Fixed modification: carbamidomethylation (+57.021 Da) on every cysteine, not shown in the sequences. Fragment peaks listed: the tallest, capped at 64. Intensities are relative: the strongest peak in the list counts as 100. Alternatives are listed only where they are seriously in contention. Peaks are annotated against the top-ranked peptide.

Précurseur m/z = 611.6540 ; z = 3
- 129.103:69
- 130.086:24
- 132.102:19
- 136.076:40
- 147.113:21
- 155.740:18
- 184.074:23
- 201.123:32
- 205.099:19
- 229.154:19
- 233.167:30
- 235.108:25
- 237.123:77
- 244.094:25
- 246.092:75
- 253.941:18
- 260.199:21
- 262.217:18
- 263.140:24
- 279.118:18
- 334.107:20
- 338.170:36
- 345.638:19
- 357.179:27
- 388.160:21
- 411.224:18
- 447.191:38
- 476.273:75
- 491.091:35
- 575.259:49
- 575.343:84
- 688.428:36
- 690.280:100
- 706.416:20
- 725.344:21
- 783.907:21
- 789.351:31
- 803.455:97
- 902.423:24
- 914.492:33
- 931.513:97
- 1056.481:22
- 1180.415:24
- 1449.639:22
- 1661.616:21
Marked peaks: 690.280 (b6+); 931.513 (y8+); 803.455 (y7+); 575.343 (y5+); 476.273 (y4+); 129.103 (y1-H2O+); 575.259 (b5+); 447.191 (b4+); 688.428 (y6+); 914.492 (y8-NH3+); 789.351 (b7+); 357.179 (int. LQD); 244.094 (int. QD); 902.423 (b8+); 130.086 (y1-NH3+); 147.113 (y1+); 260.199 (y2+); 334.107 (b3+)
Peptide call: M[+15.9949]EGLQDVIQDIVSEIK, probability 0.99
Precursor error: +9.0 ppm
Backbone bonds with an ion: 12 of 15
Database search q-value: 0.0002
Source protein: Vitellogenin (NEMVEDRAFT_v1g205229, A7S177)
Location: 768-783
Organism: Nematostella vectensis
Neutral mass: 1831.940 Da
Stretches of unproven order: M1-G3, S13-E14

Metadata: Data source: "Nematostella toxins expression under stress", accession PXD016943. The sample derives from Nematostella vectensis. Digestion of the proteins employed trypsin. Fragmentation by HCD; spectra measured on Q Exactive.